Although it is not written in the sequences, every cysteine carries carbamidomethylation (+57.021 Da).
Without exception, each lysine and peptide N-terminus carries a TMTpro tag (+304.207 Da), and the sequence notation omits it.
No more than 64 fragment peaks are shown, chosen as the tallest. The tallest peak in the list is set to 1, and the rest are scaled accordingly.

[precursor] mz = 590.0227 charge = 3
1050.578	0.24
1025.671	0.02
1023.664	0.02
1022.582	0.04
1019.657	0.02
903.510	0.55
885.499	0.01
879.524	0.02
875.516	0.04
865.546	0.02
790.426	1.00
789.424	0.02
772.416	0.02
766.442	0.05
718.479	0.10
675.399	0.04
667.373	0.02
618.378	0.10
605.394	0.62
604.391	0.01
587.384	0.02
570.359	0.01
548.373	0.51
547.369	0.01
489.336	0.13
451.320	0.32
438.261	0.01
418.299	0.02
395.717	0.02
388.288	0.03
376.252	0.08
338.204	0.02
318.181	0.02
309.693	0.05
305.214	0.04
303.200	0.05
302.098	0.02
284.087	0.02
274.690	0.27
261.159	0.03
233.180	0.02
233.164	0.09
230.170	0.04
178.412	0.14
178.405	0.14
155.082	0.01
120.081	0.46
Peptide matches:
  ALEGDLFIGPK	possible
  ALEGDIFIGPK	possible
Mass alone cannot separate the I and L versions.
Measured neutral mass: 1767.046 Da
Ions assigned for the first candidate: Imm-F 120.081; internal-GP 155.082; internal-LF-CO 233.164; internal-LF 261.159; y2 2+ 274.690; internal-EGD-H2O 284.087; internal-EGD 302.098; y3 2+ 303.200; whole tag 305.214; internal-FIG 318.181; b1 376.252; y1 451.320; b2 489.336; y2 548.373; y3-H2O 587.384; y3 605.394; b3 618.378; b4 675.399; y4 718.479; b5-H2O 772.416; b5 790.426; y5 865.546; a6 875.516; b6-H2O 885.499; b6 903.510; a7 1022.582; b7 1050.578

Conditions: This sample is of Homo sapiens origin. Experimental condition: strain: HCT116; material: cell lysate; extract: soluble fraction after 48-58 °C heat gradient; multiplexed treatments: water control, O-acetyl-ADP-ribose, ADP-ribose, nicotinamide, NAD, AMP (1 mM each). Protease for the digest: trypsin. Fragmentation: HCD; instrument: Orbitrap Fusion Lumos.